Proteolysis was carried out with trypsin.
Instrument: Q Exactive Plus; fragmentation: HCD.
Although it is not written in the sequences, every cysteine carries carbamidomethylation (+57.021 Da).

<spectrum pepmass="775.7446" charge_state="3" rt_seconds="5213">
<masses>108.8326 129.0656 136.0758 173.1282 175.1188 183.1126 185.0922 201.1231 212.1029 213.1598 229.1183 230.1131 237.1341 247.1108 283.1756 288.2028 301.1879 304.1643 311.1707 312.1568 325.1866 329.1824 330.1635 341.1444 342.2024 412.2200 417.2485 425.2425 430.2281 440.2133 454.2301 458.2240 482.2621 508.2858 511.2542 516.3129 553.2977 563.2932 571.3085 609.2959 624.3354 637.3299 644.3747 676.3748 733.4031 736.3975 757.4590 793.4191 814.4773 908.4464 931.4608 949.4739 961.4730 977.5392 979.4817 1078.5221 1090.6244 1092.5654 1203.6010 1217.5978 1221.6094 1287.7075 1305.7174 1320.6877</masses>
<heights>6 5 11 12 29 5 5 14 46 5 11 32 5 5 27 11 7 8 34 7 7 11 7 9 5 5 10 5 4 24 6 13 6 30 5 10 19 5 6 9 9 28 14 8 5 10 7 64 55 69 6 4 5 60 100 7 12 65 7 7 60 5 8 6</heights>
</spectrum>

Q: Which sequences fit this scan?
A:
1. SPHVAALGSEAGGTLYGLQVLER	secure, 99%

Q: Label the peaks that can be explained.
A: y1 +R (175.1188); y2 +E (304.1643); y3 +L (417.2485); y4 +V (516.3129); y5 +Q (644.3747); y6 +L (757.4590); y7 +G (814.4773); y8 +Y (977.5392); y9 +L (1090.6244); y12 +GGT (1305.7174); b2 +SP (185.0922); b6 (563.2932); b7 +L (676.3748); b8 +G (733.4031); b10 +SE (949.4739); y12-H2O (1287.7075); b10-H2O (931.4608); b14-H2O (1217.5978); b14-H2O++ (609.2959); VLE internal (342.2024); imm. Y (136.0758)
Apparently also in the isolation window: GATVELADGVEGYLR, 2+, precursor 775.40. Ions: b2 (129.0656); b3 (230.1131); y2 (288.2028); b4 (329.1824); b5 (458.2240); y4 (508.2858); b6 (571.3085); y5 (637.3299); y6 (736.3975); y7 (793.4191); y8 (908.4464); y9 (979.4817); y10 (1092.5654); y11 (1221.6094); y12 (1320.6877)